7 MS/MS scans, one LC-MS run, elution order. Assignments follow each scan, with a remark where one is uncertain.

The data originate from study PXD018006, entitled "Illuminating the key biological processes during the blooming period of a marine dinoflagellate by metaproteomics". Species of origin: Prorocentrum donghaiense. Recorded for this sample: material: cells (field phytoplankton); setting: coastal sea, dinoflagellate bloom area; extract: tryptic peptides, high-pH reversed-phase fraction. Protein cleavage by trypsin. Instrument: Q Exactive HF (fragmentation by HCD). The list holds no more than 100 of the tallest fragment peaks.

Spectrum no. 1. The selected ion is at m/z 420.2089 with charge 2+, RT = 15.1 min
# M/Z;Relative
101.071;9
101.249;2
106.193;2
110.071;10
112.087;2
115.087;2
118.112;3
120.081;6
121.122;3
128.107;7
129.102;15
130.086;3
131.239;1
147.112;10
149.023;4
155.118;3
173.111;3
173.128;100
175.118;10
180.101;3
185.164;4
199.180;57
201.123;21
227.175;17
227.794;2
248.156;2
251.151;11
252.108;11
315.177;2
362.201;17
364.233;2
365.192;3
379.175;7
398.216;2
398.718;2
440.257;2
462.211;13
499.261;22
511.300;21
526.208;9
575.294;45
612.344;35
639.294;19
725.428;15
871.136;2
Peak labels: -
Best hit: no reliable match

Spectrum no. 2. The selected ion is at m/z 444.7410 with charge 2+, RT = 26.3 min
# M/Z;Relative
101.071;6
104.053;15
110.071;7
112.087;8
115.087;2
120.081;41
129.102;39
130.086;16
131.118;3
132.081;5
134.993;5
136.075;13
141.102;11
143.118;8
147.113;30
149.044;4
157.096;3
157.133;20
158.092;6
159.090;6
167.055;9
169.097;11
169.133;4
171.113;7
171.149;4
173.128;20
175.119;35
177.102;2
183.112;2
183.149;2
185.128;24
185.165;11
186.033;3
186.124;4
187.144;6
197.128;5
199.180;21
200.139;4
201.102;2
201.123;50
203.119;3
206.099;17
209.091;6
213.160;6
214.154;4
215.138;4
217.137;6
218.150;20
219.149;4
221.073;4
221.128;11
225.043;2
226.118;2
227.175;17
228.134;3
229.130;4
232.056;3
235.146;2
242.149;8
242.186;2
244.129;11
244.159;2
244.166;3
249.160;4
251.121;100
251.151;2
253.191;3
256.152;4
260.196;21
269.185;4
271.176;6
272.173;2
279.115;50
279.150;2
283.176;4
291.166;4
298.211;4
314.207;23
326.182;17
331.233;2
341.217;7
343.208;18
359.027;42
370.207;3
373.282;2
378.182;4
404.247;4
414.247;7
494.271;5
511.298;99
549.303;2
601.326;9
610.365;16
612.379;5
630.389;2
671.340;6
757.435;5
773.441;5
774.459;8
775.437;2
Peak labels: y1 = 175.119; y3 = 343.208; y4 = 414.247; y5 = 511.298; y5(2+) = 256.152; y6 = 610.365; y7 = 757.435; b2 = 279.115; b3 = 378.182; y1-NH3 = 158.092; y2-NH3 = 229.130; y3-NH3 = 326.182; y5-NH3 = 494.271; a2 = 251.121; imm. M = 104.053; imm. R-NH3 = 112.087; imm. F = 120.081
Best hit: MFVPAPAR
Match confidence: 0.90
Molecular formula: C41H65N11O9S | Order not shown by the fragments: P6-A7

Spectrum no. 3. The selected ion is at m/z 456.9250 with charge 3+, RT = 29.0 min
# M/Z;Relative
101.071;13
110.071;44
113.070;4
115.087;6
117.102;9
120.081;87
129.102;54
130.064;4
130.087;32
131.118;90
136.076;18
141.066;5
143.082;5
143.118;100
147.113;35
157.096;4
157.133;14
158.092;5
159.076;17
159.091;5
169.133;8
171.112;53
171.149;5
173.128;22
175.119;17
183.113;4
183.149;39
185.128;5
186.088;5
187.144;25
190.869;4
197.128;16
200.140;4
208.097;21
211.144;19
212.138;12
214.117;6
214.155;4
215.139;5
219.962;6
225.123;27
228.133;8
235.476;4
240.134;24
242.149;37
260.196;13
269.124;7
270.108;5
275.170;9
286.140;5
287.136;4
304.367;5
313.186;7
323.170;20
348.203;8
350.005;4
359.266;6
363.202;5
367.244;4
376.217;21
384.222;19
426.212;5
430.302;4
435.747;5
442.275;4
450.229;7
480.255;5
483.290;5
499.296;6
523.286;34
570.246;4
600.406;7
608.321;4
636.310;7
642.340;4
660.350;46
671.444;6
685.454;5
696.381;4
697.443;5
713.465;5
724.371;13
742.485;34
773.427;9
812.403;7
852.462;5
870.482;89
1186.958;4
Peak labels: y1 = 147.113; y3 = 275.170; y4 = 376.217; y5 = 523.286; y6 = 660.350; y7 = 773.427; y8 = 870.482; y8(2+) = 435.747; b2 = 242.149; y1-H2O = 129.102; y1-NH3 = 130.087; y2-H2O = 200.140; y6-H2O = 642.340; y8-H2O = 852.462; b2-NH3 = 225.123; a2 = 214.155; internal QGT-H2O = 269.124; internal QGT = 287.136; internal PLH = 348.203; imm. Q = 101.071; imm. H = 110.071; imm. F = 120.081
Best hit: LQGTVPLHFTGAK
Match confidence: 0.99
Molecular formula: C63H101N17O17 | Order not shown by the fragments: L1-Q2, G3-V5, G11-A12

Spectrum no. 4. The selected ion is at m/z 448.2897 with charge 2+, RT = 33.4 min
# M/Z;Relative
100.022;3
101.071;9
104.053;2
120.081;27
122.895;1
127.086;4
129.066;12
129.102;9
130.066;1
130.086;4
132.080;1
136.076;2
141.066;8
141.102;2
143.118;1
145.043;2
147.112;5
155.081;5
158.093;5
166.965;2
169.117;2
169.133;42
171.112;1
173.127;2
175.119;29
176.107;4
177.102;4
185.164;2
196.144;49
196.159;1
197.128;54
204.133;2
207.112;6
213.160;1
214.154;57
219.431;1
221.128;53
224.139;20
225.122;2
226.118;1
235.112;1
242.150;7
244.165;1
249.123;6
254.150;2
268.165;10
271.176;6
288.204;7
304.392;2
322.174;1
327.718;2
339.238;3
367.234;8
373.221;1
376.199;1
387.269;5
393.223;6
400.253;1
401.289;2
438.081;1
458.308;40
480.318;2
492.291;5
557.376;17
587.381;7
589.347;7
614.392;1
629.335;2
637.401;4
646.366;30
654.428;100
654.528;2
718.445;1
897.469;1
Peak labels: y1 = 175.119; y2 = 288.204; y3 = 387.269; y4 = 458.308; y5 = 557.376; y6 = 654.428; y6(2+) = 327.718; b2 = 242.150; y1-NH3 = 158.093; y2-NH3 = 271.176; y6-NH3 = 637.401; b2-H2O = 224.139; b2-NH3 = 225.122; b3-NH3 = 322.174; a1 = 101.071; a2 = 214.154; internal VA-CO = 143.118; internal PV-CO = 169.133; internal VA = 171.112; internal VL-CO = 185.164; internal PV = 197.128; internal VL = 213.160; internal PVA = 268.165; internal PVAV = 367.234; internal PVAVL = 480.318
Best hit: QLPVAVLR
Match confidence: 0.95
Molecular formula: C41H74N12O10 | From protein: Uncharacterized protein (PCOR1329_LOCUS85618, A0ABN9YIS1) | Order not shown by the fragments: Q1-L2

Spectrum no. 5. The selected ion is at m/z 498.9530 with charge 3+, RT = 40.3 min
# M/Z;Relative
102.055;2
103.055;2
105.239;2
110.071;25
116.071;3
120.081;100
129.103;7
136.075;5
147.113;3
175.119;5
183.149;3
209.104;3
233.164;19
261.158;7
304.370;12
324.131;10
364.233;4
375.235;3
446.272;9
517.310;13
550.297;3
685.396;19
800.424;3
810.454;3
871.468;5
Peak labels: y1 = 175.119; y3 = 375.235; y4 = 446.272; y5 = 517.310; y7 = 685.396; y8 = 800.424; y9 = 871.468; b2 = 261.158; b7 = 810.454; a2 = 233.164; internal HA = 209.104; internal HAD = 324.131; internal LIH = 364.233; imm. H = 110.071; imm. F = 120.081
Best hit: FLLIHADPAAASLR
Match confidence: 0.98
Molecular formula: C69H111N19O18 | From protein: RZ-type domain-containing protein (PCOR1329_LOCUS8277, A0ABN9Q6G1) | Order not shown by the fragments: F1-L2, L3-H5, P8-A9, S12-L13

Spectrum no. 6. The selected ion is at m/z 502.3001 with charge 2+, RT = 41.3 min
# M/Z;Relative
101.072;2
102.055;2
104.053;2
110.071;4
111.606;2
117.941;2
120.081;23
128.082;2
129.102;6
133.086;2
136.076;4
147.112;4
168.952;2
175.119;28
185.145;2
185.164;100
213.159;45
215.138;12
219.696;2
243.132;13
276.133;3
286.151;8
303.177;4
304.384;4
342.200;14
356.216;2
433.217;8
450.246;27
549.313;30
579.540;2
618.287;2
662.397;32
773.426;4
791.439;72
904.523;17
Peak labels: -
Best hit: unknown

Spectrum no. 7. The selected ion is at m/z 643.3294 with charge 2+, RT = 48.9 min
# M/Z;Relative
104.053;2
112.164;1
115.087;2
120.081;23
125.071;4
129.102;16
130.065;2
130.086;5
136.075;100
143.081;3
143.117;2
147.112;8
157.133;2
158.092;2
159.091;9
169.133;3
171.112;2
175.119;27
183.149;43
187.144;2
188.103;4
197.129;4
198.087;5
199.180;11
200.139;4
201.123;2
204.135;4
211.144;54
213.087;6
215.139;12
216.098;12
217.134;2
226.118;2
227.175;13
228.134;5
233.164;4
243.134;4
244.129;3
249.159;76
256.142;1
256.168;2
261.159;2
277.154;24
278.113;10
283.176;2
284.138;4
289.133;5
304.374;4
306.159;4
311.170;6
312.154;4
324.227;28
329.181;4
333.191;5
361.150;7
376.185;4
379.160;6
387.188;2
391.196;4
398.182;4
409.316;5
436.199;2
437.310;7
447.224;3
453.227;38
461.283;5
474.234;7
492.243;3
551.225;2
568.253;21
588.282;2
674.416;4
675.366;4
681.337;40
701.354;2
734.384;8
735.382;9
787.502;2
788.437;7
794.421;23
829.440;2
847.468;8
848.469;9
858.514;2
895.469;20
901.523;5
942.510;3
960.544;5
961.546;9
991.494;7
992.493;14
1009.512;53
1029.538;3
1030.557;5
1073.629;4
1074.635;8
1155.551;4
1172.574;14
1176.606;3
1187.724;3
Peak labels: y1 = 175.119; y2 = 306.159; y3 = 453.227; y4 = 568.253; y5 = 681.337; y6 = 794.421; y7 = 895.469; y8 = 1009.512; y9 = 1172.574; b2 = 277.154; b3 = 391.196; b4 = 492.243; y1-NH3 = 158.092; y2-NH3 = 289.133; y3-NH3 = 436.199; y4-NH3 = 551.225; y8-H2O = 991.494; y8-NH3 = 992.493; y9-NH3 = 1155.551; b4-H2O = 474.234; a2 = 249.159; internal TL-CO = 187.144; internal NT-CO = 188.103; internal TL-H2O = 197.129; internal NT-H2O = 198.087; internal LI-CO = 199.180; internal TL = 215.139; internal NT = 216.098; internal LI = 227.175; internal YN = 278.113; internal NTL-H2O = 311.170; internal NTL = 329.181; internal YNT-H2O = 361.150; internal IDF = 376.185; internal YNT = 379.160; imm. M = 104.053; imm. F = 120.081; imm. Y = 136.075
Best hit: IYNTLIDFMR
Match confidence: 0.90
Molecular formula: C59H92N14O16S | Order not shown by the fragments: none